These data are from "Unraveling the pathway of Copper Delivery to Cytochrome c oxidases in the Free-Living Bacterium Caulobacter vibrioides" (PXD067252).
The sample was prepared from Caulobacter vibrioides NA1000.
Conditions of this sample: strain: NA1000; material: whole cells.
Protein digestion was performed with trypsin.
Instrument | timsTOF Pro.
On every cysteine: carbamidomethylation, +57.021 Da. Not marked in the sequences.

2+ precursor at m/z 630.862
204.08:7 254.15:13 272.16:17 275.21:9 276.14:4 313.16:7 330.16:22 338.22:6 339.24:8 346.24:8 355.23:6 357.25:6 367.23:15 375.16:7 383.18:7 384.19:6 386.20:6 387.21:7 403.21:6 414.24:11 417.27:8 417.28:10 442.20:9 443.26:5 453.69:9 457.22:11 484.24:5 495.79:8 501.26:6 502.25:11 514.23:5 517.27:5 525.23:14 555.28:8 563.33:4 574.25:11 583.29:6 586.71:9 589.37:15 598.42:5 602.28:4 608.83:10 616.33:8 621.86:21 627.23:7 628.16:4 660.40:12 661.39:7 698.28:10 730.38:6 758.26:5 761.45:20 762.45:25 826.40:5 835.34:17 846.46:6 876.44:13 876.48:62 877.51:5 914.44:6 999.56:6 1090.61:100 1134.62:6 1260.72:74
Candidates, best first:
  AVTLDTATAAAKK 0.99
Mods: none
Elemental formula: C54H97N15O19
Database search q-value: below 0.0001
From protein: M16 family peptidase (CCNA_02661, A0A0H3CB39)
Location: 883-895
Marked peaks:
1090.61 → y11
1260.72 → parent
876.48 → y9
330.16 → TLD internal
621.86 → parent-H2O^2
761.45 → y8
272.16 → b3
589.37 → y6
367.23 → b4-H2O
254.15 → b3-H2O
660.40 → y7
417.28 → y4
275.21 → y2
346.24 → y3